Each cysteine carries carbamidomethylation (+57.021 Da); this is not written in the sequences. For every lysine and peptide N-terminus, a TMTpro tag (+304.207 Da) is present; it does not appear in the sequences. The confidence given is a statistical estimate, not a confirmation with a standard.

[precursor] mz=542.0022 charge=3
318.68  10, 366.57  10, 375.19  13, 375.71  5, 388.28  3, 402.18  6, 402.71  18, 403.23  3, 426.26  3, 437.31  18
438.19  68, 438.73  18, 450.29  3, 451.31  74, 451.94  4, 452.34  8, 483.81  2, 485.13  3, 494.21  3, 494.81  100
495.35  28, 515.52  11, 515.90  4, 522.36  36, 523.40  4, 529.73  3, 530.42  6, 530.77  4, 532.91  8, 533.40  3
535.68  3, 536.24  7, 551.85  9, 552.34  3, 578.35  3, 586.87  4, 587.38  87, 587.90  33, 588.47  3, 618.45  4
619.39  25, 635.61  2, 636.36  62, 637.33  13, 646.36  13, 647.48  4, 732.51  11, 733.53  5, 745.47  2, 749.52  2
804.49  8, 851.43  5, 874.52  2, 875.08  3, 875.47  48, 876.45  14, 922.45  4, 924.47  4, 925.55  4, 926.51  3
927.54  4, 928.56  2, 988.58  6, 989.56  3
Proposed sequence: VLTDAAINAK
Confidence: 0.99
Molecular formula: C60[13C]14H128N14[15N]4O21 | Calculated monoisotopic mass: 1622.9853 Da | Share of listed intensity explained: 69% | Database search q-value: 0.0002 | Protein match: DNA-directed RNA polymerase subunit beta' (rpoC, A0ABY3WDV2) | Taxon: Streptomyces formicae | Measured neutral mass: 1622.985 Da | Order taken from the database: V1-A5
Ions assigned:
318.68  10 (y3²⁺), 366.57  10 (unassigned), 375.19  13 (y4²⁺), 375.71  5 (unassigned), 388.28  3 (unassigned), 402.18  6 (unassigned), 402.71  18 (b5²⁺), 403.23  3 (unassigned), 426.26  3 (unassigned), 437.31  18 (unassigned)
438.19  68 (b6²⁺), 438.73  18 (unassigned), 450.29  3 (unassigned), 451.31  74 (y1), 451.94  4 (unassigned), 452.34  8 (unassigned), 483.81  2 (unassigned), 485.13  3 (unassigned), 494.21  3 (unassigned), 494.81  100 (b7²⁺)
495.35  28 (unassigned), 515.52  11 (unassigned), 515.90  4 (unassigned), 522.36  36 (y2), 523.40  4 (y2 iso1), 529.73  3 (unassigned), 530.42  6 (unassigned), 530.77  4 (unassigned), 532.91  8 (unassigned), 533.40  3 (unassigned)
535.68  3 (unassigned), 536.24  7 (unassigned), 551.85  9 (b8²⁺), 552.34  3 (unassigned), 578.35  3 (unassigned), 586.87  4 (unassigned), 587.38  87 (b9²⁺), 587.90  33 (unassigned), 588.47  3 (unassigned), 618.45  4 (unassigned)
619.39  25 (y3-NH3), 635.61  2 (unassigned), 636.36  62 (y3), 637.33  13 (y3 iso1), 646.36  13 (unassigned), 647.48  4 (unassigned), 732.51  11 (y4-NH3), 733.53  5 (unassigned), 745.47  2 (unassigned), 749.52  2 (y4)
804.49  8 (b5), 851.43  5 (unassigned), 874.52  2 (unassigned), 875.08  3 (unassigned), 875.47  48 (b6), 876.45  14 (b6 iso1), 922.45  4 (unassigned), 924.47  4 (unassigned), 925.55  4 (unassigned), 926.51  3 (unassigned)
927.54  4 (unassigned), 928.56  2 (unassigned), 988.58  6 (b7), 989.56  3 (unassigned)

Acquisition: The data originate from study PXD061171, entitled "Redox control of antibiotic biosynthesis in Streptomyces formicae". Organism: Streptomyces formicae. Peptides were produced with trypsin as the protease. Instrument and fragmentation method: Orbitrap Eclipse, CID. Fragment tolerance: 0.5 m/z.